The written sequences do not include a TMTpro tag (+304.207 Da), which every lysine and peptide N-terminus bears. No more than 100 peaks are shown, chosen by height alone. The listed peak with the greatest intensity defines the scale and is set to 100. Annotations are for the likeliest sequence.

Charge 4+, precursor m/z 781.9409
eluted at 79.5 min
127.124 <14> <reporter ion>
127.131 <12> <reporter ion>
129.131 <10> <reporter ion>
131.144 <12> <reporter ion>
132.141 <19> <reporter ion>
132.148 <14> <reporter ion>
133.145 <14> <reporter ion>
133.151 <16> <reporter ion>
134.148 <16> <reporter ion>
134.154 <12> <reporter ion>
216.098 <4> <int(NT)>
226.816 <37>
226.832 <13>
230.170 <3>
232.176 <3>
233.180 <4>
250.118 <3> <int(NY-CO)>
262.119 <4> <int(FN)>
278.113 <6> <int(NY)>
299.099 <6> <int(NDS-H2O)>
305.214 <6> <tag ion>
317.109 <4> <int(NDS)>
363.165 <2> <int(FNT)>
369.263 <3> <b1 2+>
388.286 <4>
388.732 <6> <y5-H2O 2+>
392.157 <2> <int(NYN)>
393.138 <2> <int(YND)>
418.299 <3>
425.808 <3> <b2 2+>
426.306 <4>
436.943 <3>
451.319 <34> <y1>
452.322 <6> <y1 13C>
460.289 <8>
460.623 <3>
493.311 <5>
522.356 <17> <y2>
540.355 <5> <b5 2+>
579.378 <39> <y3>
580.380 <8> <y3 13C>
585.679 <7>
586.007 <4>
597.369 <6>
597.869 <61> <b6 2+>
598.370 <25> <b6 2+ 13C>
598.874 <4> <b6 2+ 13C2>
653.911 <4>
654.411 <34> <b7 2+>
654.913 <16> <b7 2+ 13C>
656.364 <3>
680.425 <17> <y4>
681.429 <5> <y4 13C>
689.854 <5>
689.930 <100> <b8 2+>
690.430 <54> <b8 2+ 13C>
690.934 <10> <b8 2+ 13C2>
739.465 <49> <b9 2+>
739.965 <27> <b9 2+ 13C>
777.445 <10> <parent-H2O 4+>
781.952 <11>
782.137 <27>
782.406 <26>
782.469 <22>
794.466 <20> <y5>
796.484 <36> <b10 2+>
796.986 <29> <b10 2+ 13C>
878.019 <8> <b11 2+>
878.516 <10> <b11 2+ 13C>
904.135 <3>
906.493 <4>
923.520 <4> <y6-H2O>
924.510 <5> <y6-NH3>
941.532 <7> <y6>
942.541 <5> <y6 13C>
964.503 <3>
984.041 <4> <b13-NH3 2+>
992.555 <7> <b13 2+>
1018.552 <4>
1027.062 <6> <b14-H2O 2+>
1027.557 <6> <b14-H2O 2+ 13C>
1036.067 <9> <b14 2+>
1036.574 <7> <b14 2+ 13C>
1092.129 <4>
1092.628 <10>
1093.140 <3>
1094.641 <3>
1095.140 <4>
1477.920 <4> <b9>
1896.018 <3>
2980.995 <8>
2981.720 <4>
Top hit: KISAADIAVNYNDSLFNTGAK
Certainty: firm, 99%
Mods: only the fixed ones; Formula: C121[13C]21H229N29[15N]6O42; Calculated mass: 3123.7386 Da; Precursor mass error: -1.3 ppm; Matched intensity: 77%; Source protein: Peptidase C1A papain C-terminal domain-containing protein (Bd3247, Q6MIB8); Residues: 181-201; Taxon: Bdellovibrio bacteriovorus; Neutral mass: 3123.734 Da; Stretches of unproven order: S3-A5, N12-D13

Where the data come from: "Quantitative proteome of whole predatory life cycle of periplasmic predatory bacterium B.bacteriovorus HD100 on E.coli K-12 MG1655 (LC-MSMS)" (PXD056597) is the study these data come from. Biological source: Bdellovibrio bacteriovorus HD100. Sample details: strain: HD100 and K-12 MG1655; material: cell pellet; genotype: wild type; medium: Ca/HEPES buffer. Protease used: trypsin. Spectrometer: Orbitrap Fusion Lumos.